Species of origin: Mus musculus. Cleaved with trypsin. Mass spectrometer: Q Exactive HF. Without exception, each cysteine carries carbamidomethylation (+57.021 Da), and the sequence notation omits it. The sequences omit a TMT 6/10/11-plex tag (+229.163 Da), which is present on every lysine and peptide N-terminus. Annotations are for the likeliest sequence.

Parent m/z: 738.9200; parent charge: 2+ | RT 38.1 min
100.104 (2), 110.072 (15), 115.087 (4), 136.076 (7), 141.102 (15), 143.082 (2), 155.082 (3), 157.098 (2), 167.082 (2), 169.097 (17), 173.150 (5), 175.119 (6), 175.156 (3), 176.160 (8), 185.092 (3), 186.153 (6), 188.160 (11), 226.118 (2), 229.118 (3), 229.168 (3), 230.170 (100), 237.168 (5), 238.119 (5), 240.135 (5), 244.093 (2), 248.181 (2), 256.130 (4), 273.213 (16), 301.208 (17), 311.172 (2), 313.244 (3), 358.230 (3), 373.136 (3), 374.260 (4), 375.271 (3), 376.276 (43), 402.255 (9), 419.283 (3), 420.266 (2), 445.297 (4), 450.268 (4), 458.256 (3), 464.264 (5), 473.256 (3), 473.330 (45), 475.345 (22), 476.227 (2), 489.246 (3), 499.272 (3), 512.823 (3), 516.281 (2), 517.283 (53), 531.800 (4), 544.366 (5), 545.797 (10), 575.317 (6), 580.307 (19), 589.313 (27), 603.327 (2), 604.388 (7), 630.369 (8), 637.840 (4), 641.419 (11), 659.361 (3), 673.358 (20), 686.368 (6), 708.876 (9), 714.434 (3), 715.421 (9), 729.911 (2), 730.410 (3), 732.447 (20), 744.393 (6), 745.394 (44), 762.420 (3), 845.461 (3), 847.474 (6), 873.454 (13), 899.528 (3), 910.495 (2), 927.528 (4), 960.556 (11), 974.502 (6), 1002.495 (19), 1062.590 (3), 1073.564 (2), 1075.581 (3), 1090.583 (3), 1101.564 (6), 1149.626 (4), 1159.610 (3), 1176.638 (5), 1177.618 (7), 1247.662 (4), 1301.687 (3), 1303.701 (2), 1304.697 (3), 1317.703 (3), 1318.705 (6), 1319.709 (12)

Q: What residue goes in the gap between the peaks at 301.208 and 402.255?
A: The spacing of 101.047 matches threonine (T), whose residue mass is 101.048.

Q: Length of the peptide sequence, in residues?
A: 9 residues long.

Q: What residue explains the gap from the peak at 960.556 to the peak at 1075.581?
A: The distance between the peaks is 115.025, which fits the residue mass of aspartate (D), 115.027.

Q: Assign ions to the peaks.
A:
internal DL: 229.118
intact tag: 230.170
internal DQ: 244.093
a1+: 273.213
b1+: 301.208
internal DQE: 373.136
a2+: 374.260
y1+: 376.276
b2+: 402.255
y2+: 475.345
b3-H2O+: 499.272
b3+: 517.283
y8-NH3++: 580.307
y3+: 604.388
b4+: 630.369
y4-H2O+: 714.434
y4-NH3+: 715.421
precursor-H2O++: 729.911
precursor-NH3++: 730.410
y4+: 732.447
b5+: 745.394
a6+: 845.461
y5+: 847.474
b6+: 873.454
y6+: 960.556
a7+: 974.502
b7+: 1002.495
a8+: 1073.564
y7+: 1075.581
b8+: 1101.564
y8-NH3+: 1159.610
y8+: 1176.638

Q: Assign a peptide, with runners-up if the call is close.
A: ATDLDQEVK (prob. 99%)

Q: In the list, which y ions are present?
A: y1, y2, y3, y4, y5, y6, y7 and y8.

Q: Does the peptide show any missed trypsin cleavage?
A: No, none.

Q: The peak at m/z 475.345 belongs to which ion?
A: The ion y2+ gives the peak at m/z 475.345; it corresponds to the last 2 residues (VK), charge 1+.

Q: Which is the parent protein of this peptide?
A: Cullin-associated NEDD8-dissociated protein 2 (Cand2, Q6ZQ73), residues 579 to 587.